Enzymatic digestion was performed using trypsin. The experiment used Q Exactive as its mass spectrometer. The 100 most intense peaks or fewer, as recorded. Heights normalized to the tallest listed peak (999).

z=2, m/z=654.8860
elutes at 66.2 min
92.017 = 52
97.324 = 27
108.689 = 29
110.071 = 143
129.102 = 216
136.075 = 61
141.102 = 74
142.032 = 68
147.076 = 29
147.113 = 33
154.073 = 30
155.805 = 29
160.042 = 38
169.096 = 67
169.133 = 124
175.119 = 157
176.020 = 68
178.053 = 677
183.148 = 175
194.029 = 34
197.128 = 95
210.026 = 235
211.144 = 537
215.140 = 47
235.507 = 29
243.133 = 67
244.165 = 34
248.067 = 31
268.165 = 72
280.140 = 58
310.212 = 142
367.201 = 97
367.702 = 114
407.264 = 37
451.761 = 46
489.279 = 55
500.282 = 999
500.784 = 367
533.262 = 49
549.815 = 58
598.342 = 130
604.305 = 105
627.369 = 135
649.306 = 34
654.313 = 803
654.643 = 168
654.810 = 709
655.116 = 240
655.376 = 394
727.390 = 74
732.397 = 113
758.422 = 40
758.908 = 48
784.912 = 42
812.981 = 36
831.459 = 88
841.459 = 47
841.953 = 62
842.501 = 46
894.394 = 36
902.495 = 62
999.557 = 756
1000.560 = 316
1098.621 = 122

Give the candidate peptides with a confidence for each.
1) LPVPAVKDTVNR (very high, 99%)

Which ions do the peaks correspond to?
{"175.119": "y1+", "489.279": "y4+", "604.305": "y5+", "732.397": "y6+", "831.459": "y7+", "902.495": "y8+", "451.761": "y8++", "999.557": "y9+", "500.282": "y9++", "1098.621": "y10+", "549.815": "y10++", "598.342": "y11++", "211.144": "b2+", "310.212": "b3+", "407.264": "b4+", "183.148": "a2+", "141.102": "internal PA-CO", "169.096": "internal PA", "169.133": "internal PV-CO", "197.128": "internal PV", "268.165": "internal VPA", "500.784": "y9++ isotope", "1000.560": "y9+ isotope"}

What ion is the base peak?
m/z 500.282 is y9++: the last 9 residues (PAVKDTVNR), charge 2+.

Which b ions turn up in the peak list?
b2, b3 and b4.